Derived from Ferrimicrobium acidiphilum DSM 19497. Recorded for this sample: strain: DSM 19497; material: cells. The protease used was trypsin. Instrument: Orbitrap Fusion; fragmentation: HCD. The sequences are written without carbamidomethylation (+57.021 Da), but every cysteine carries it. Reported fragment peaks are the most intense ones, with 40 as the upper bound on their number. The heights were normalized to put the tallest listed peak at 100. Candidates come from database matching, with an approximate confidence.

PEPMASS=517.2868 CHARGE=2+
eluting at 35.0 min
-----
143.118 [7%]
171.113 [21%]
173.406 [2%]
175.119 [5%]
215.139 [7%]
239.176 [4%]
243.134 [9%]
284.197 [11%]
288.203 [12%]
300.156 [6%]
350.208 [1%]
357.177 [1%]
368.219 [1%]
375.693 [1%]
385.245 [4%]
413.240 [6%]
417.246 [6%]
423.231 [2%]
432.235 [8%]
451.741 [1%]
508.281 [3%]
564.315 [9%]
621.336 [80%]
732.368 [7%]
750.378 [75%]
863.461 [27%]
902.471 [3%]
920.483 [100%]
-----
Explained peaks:
175.119 → y1
288.203 → y2
417.246 → y3
564.315 → y4
621.336 → y5
750.378 → y6
375.693 → y6^2
863.461 → y7
432.235 → y7^2
920.483 → y8
171.113 → b2
284.197 → b3
413.240 → b4
732.368 → y6-18
423.231 → y7-18^2
902.471 → y8-18
451.741 → y8-18^2
143.118 → a2
385.245 → a4
508.281 → precursor-18^2
215.139 → internal LE-28
243.134 → internal LE
300.156 → internal GLE
357.177 → internal GLEG
Candidate: IGLEGFEIR
Confidence: secure, 99%
Modifications: none
Intensity explained: 98%
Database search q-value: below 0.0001
Taxon: Ferrimicrobium acidiphilum
Precursor neutral mass: 1032.559 Da